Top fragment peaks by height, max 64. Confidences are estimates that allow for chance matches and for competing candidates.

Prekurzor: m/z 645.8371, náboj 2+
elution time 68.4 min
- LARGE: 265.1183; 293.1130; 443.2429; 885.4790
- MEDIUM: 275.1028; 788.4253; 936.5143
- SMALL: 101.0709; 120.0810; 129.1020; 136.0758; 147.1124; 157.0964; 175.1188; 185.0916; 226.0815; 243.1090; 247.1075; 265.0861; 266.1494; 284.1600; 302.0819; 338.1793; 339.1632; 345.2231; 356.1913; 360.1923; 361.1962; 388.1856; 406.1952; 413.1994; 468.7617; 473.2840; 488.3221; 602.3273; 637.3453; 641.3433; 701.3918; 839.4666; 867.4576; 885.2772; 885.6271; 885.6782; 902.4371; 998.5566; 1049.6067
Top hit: EYIPSVEQGLR (99%)
Modifications: none
Formula: C57H91N15O19
Calculated mass: 1289.6616 Da
Share of listed intensity explained: 80%
Bonds covered: 8 of 10
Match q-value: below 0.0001
Protein match: Elongation factor G (fusA, A0A3Q8C8L0)
Position in protein: 538-548
Species: Liquorilactobacillus hordei
Precursor neutral mass: 1289.660 Da
Order taken from the database: E1-Y2, G9-L10
Assignments: 101.0709: immonium Q; 136.0758: immonium Y; 157.0964: int PS-CO; 175.1188: y1; 185.0916: int PS; 265.1183: a2; 266.1494: int PSV-H2O; 275.1028: b2-H2O; 284.1600: int PSV; 293.1130: b2; 345.2231: y3; 388.1856: b3-H2O; 406.1952: b3; 413.1994: int PSVE; 443.2429: y8++; 473.2840: y4; 602.3273: y5; 701.3918: y6; 788.4253: y7; 867.4576: y8-H2O; 885.4790: y8; 998.5566: y9

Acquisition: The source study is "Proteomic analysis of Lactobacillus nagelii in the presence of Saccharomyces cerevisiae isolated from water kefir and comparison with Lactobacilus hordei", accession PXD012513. Conditions of this sample: organism: Liquorilactobacillus hordei; strain: TMW 1.1822; material: whole culture cells; treatment: none (single culture); time: 10 hour; medium: water kefir medium. Peptides were generated by digestion with trypsin. The instrument in this experiment was Q Exactive HF; ions were fragmented by HCD.